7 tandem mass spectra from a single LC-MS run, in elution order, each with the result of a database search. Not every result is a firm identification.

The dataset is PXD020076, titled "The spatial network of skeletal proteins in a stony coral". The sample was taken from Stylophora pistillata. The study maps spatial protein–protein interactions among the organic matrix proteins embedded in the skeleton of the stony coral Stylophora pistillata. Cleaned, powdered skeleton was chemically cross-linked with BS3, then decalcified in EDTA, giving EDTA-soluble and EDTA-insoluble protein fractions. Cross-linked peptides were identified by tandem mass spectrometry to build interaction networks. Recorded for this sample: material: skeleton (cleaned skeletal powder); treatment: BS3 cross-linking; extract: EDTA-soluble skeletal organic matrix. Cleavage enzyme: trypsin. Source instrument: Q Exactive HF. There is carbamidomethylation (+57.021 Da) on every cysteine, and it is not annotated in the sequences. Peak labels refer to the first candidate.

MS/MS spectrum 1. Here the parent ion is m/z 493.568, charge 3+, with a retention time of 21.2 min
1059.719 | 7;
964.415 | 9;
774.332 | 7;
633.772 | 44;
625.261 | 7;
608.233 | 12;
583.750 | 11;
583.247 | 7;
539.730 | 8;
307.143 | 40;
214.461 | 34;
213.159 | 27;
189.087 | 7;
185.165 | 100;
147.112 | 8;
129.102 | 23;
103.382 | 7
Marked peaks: 147.112 is y1 +K; 307.143 is y2 +C; 608.233 is y5 +N[Deamidated]GE; 964.415 is y8 +NNK; 539.730 is y9++ +N; 583.247 is y10++ +S; 633.772 is y11++ +T; 213.159 is b2 +LV; 129.102 is y1-H2O; 625.261 is y11-NH3++; 185.165 is a2; 189.087 is TS internal
Interpretation: LVTSNNNKN[Deamidated]GECK (probable, 95%)
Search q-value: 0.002; Order taken from the database: L1-V2, N6-K8, N9-E11

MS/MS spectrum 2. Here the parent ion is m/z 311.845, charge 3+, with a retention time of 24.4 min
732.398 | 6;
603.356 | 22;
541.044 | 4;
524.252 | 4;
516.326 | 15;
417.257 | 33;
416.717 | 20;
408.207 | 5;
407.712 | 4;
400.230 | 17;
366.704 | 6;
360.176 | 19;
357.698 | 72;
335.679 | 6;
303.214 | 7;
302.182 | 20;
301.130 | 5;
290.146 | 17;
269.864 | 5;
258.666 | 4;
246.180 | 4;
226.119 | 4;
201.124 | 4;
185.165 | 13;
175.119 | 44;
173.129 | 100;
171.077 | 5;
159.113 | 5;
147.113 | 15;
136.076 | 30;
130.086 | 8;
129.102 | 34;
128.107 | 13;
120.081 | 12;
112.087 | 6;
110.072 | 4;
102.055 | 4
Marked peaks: 175.119 is y1 +R; 303.214 is y2 +K; 417.257 is y3 +N; 516.326 is y4 +V; 258.666 is y4++; 603.356 is y5 +S; 302.182 is y5++; 732.398 is y6 +E; 366.704 is y6++; 201.124 is b2 +SI; 400.230 is y3-NH3; 357.698 is y6-H2O++; 173.129 is a2; 102.055 is immonium E; 112.087 is immonium R-NH3
Interpretation: SIESVNKR isolated at M+1 (confident, 99%)
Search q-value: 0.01; Order taken from the database: S1-I2

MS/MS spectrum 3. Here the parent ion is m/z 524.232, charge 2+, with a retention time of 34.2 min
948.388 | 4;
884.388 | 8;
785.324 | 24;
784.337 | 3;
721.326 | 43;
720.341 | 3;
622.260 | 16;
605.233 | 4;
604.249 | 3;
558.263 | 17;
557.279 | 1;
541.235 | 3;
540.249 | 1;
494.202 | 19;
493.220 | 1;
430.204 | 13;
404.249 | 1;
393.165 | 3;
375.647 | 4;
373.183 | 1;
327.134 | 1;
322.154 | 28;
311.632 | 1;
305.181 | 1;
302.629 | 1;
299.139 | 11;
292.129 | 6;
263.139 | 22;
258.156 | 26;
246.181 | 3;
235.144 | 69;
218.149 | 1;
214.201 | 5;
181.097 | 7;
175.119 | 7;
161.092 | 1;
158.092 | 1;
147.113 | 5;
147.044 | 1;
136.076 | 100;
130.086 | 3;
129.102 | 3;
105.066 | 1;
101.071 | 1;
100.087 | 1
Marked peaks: 175.119 is y1 +R; 322.154 is y2 +M[Oxidation]; 494.202 is y4 +GN[Deamidated]; 622.260 is y5 +Q; 311.632 is y5++; 785.324 is y6 +Y; 393.165 is y6++; 948.388 is y7 +Y; 263.139 is b2 +VY; 158.092 is y1-NH3; 258.156 is y2-CH4SO; 373.183 is y3-CH4SO; 430.204 is y4-CH4SO; 558.263 is y5-CH4SO; 605.233 is y5-NH3; 721.326 is y6-CH4SO; 884.388 is y7-CH4SO; 235.144 is a2; 292.129 is YQ internal; 299.139 is YY-CO internal; 327.134 is YY internal; 101.071 is immonium Q; 136.076 is immonium Y
Interpretation: VYYQGN[Deamidated]M[Oxidation]R (confident, 98%)
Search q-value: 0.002; Order taken from the database: G5-N6

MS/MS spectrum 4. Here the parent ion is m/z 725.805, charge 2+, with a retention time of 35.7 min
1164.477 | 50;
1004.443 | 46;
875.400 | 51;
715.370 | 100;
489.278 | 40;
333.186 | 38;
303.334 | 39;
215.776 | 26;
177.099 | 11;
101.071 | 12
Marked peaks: 333.186 is y3 +TGR; 489.278 is y5 +GV; 715.370 is y7 +PQ[Deamidated]; 875.400 is y8 +C; 1004.443 is y9 +E; 1164.477 is y10 +C; 101.071 is immonium Q
Interpretation: TGQCECPQ[Deamidated]GVTGR (confident, 98%)
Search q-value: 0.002; Order taken from the database: T1-Q3, P7-Q8, G9-V10, T11-R13

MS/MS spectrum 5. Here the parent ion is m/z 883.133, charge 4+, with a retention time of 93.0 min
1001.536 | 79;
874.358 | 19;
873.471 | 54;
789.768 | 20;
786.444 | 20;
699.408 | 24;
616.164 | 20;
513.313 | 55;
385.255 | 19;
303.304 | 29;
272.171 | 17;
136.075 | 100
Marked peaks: 272.171 is y2 +PR; 385.255 is y3 +L; 513.313 is y4 +Q; 699.408 is y6 +SV; 786.444 is y7 +S; 873.471 is y8 +S; 1001.536 is y10 +GA; 789.768 is b12-H2O++; 136.075 is immonium Y
Interpretation: ECNTQNCEDCREIGPLEDGSYGASSSVQLPR isolated at M+1 (possible, 60%); alternatively something unlisted (possible, 40%)

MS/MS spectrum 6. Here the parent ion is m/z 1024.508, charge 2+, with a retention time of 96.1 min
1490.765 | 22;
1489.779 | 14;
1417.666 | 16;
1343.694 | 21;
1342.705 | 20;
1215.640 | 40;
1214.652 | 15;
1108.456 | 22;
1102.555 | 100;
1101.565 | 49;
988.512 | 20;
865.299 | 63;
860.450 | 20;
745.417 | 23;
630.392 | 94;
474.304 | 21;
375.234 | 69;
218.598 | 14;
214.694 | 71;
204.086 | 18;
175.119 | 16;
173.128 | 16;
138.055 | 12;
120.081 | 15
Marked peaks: 175.119 is y1 +R; 375.234 is y3 +SL; 474.304 is y4 +V; 630.392 is y6 +GV; 745.417 is y7 +N[Deamidated]; 860.450 is y8 +N[Deamidated]; 988.512 is y9 +Q; 1102.555 is y10 +N; 1215.640 is y11 +I; 1343.694 is y12 +Q; 1490.765 is y13 +F; 173.128 is a2; 120.081 is immonium F
Interpretation: LSGDNAFQINQN[Deamidated]N[Deamidated]GVVSLR (confident, 98%)
Order taken from the database: L1-A6, G14-V15, S17-L18

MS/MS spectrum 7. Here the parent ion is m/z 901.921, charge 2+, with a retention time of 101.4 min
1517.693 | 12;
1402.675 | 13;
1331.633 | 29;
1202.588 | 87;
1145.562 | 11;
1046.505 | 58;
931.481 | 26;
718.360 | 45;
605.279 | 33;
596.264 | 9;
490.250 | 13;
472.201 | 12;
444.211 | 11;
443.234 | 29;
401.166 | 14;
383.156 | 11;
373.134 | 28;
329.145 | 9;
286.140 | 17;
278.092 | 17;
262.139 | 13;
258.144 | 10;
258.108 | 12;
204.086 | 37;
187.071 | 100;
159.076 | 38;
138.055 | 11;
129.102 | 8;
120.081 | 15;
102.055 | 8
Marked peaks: 262.139 is y2 +DK; 490.250 is y4 +N[Deamidated]L; 605.279 is y5 +N[Deamidated]; 718.360 is y6 +I; 931.481 is y8 +NV; 1046.505 is y9 +D; 1145.562 is y10 +V; 1202.588 is y11 +G; 1331.633 is y12 +E; 1402.675 is y13 +A; 1517.693 is y14 +D; 187.071 is b2 +GE; 286.140 is b3 +V; 401.166 is b4 +D; 472.201 is b5 +A; 129.102 is y1-H2O; 383.156 is b4-H2O; 159.076 is a2; 258.144 is a3; 444.211 is a5; 258.108 is AEG internal; 329.145 is VDN internal; 373.134 is DAEG internal; 102.055 is immonium E
Interpretation: GEVDAEGVDNVIN[Deamidated]N[Deamidated]LDK (confident, 99%)
Order taken from the database: G1-E2, N10-V11, N14-L15, D16-K17